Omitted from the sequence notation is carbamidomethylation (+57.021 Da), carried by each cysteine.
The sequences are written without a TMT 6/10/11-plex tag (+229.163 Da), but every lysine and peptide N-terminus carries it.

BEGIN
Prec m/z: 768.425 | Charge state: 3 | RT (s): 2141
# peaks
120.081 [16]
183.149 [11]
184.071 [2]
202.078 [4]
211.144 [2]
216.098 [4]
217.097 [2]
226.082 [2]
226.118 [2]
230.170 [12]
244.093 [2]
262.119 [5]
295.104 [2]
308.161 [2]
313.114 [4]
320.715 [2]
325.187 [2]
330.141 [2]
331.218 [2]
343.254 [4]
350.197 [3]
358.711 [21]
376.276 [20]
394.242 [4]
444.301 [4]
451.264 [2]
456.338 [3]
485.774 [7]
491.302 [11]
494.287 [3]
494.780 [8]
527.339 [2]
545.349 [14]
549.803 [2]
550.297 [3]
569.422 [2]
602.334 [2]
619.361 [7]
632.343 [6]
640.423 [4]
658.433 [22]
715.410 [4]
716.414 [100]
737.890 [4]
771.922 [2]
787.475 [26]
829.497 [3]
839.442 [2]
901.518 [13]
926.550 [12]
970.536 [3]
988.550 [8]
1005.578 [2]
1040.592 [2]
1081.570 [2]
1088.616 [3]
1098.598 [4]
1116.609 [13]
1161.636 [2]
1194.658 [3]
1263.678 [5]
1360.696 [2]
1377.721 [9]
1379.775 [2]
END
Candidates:
1) TLTIENSQFNPIPQDK, confident
Elemental formula: C97[13C]8H169N23[15N]2O32; Calculated monoisotopic mass: 2302.2575 Da; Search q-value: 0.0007; Precursor neutral mass: 2302.253 Da
Annotation: 716.414: y4 | 787.475: b5 | 658.433: b4 | 358.711: y4++ | 376.276: y1 | 120.081: imm. F | 545.349: b3 | 1116.609: b8 | 901.518: b6 | 230.170: cleaved tag | 926.550: y6 | 183.149: PI-CO internal | 491.302: y2 | 1377.721: b10 | 988.550: b7 | 619.361: y3 | 1263.678: b9 | 262.119: FN internal | 444.301: b2 | 216.098: SQ internal | 1098.598: b8-H2O | 640.423: b4-H2O | 350.197: y4-NH3++ | 829.497: y5 | 970.536: b7-H2O | 1088.616: a8 | 325.187: NPI internal | 226.118: PQ internal | 331.218: b1 | 527.339: b3-H2O | 1360.696: b10-NH3 | 226.082: EN-H2O internal | 1040.592: y7 | 244.093: EN internal | 602.334: y3-NH3 | 330.141: NSQ internal | 211.144: PI internal

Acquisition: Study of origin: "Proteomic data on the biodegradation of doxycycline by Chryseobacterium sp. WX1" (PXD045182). Taxon: Chryseobacterium sp. P567. Experimental condition: strain: WX1; material: cells; time: 24 h; medium: doxycycline degradation medium. Protease used: trypsin. Instrument: Orbitrap Exploris 480, HCD.